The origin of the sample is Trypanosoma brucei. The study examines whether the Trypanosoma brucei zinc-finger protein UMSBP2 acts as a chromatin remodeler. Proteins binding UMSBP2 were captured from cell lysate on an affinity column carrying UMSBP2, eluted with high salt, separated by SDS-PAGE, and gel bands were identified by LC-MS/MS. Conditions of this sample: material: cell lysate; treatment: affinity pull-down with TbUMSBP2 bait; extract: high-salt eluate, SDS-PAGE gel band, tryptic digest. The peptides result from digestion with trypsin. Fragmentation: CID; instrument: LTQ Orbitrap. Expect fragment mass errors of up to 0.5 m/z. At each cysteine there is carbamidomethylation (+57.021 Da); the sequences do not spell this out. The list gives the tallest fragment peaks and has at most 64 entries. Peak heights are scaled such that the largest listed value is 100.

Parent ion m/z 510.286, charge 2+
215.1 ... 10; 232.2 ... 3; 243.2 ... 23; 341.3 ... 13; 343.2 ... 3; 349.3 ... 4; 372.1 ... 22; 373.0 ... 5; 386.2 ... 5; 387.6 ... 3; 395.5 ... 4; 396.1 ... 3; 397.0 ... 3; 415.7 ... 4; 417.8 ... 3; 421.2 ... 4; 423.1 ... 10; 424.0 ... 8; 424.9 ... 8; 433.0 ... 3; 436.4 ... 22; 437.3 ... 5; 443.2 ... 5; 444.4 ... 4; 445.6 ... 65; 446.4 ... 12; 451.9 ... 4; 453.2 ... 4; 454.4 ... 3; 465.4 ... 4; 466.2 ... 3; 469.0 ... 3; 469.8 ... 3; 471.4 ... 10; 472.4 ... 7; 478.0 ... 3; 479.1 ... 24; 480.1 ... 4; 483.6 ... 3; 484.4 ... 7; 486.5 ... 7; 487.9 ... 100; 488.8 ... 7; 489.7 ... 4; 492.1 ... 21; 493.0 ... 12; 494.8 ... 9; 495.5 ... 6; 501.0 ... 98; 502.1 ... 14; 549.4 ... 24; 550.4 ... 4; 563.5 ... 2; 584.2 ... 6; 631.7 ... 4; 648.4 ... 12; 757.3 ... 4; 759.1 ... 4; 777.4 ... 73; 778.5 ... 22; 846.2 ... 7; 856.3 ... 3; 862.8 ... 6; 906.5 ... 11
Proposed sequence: IEEVISTTK, 99%
Modified residues: none; Calculated mass: 1018.5546 Da; Intensity explained: 45%; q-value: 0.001
Peak assignments:
* 215.1 = a2
* 243.2 = b2
* 349.3 = y3
* 372.1 = b3
* 373.0 = b3 isotope
* 436.4 = y4
* 437.3 = y4 isotope
* 453.2 = b4-H2O
* 471.4 = b4
* 501.0 = prec-H2O 2+
* 549.4 = y5
* 550.4 = y5 isotope
* 584.2 = b5
* 648.4 = y6
* 777.4 = y7
* 778.5 = y7 isotope
* 906.5 = y8